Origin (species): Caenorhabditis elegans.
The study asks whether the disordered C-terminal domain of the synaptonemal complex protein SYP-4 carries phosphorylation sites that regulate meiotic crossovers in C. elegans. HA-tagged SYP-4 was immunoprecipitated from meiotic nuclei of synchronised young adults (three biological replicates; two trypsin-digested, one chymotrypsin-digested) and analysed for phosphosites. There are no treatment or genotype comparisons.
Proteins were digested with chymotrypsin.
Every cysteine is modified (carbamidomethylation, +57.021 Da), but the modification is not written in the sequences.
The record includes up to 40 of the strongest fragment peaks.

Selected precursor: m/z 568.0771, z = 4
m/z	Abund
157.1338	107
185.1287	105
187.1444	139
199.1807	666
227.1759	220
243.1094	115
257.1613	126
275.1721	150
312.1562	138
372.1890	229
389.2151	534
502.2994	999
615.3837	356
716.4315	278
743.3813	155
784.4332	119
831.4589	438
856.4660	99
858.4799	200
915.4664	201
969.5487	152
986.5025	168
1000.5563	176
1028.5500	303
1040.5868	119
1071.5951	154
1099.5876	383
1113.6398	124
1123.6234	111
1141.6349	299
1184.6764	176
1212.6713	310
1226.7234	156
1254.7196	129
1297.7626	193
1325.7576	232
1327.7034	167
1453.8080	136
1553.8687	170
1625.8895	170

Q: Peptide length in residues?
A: Peptide length = 21 residues.

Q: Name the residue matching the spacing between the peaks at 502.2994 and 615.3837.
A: The gap amounts to 113.0843; the matching residue is leucine or isoleucine (L/I) at residue mass 113.0841.

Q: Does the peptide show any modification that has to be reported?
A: No, none.

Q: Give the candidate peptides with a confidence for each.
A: IIGDRQTGKTAIAIDTIINQK 0.98

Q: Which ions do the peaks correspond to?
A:
y4: 502.2994
a2: 199.1807
y3: 389.2151
y7: 831.4589
y5: 615.3837
b11: 1141.6349
y6: 716.4315
b13: 1325.7576
y3-NH3: 372.1890
b2: 227.1759
a13: 1297.7626
b15: 1553.8687
a12: 1226.7234
b9: 969.5487
y2: 275.1721
b12: 1254.7196
y2-H2O: 257.1613
a11: 1113.6398
b7: 784.4332
int NQ: 243.1094
b11-H2O: 1123.6234
int AI-CO: 157.1338
int AI: 185.1287

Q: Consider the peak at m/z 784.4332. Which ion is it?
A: The peak at m/z 784.4332 is assigned to b7, which represents the first 7 residues (IIGDRQT), charge 1+.